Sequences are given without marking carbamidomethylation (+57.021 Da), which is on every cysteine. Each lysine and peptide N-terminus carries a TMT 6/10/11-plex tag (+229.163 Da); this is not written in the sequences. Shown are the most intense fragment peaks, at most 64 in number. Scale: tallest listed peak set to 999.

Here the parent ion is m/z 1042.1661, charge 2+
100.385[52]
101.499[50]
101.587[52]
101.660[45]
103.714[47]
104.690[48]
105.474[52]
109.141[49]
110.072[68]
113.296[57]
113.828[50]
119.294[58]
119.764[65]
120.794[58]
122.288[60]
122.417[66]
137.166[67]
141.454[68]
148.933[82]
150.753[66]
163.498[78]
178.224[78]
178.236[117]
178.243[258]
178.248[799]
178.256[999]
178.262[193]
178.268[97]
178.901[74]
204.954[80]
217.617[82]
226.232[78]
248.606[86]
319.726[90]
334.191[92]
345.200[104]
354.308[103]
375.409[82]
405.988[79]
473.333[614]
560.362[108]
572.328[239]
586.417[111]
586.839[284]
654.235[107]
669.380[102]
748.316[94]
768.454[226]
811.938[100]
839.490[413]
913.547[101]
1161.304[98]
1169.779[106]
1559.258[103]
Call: DINPVAPVHLLVIPK (99%)
Calculated mass: 2082.2971 Da | Bond coverage: 8 of 14 | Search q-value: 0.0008 | Protein match: Histidine triad (HIT) protein (Dhaf_4293, B8FUM8) | Observed mass: 2082.318 Da
Ions assigned: 110.07 = Imm-H, 334.19 = internal-PVH, 345.20 = b1, 473.33 = y2, 560.36 = internal-PVHLL, 572.33 = b3, 586.42 = y3, 586.84 = b9^2+, 669.38 = b4, 768.45 = b5, 839.49 = b6

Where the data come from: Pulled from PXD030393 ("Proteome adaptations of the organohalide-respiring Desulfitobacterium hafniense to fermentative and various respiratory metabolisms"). The material is from Desulfitobacterium hafniense DCB-2. The sample: strain: DCB-2; material: cells; extract: OFF-Gel peptide fraction; fraction: 09. The protease here was trypsin. Peptides were fragmented with HCD and the spectra were recorded on Orbitrap Fusion Lumos.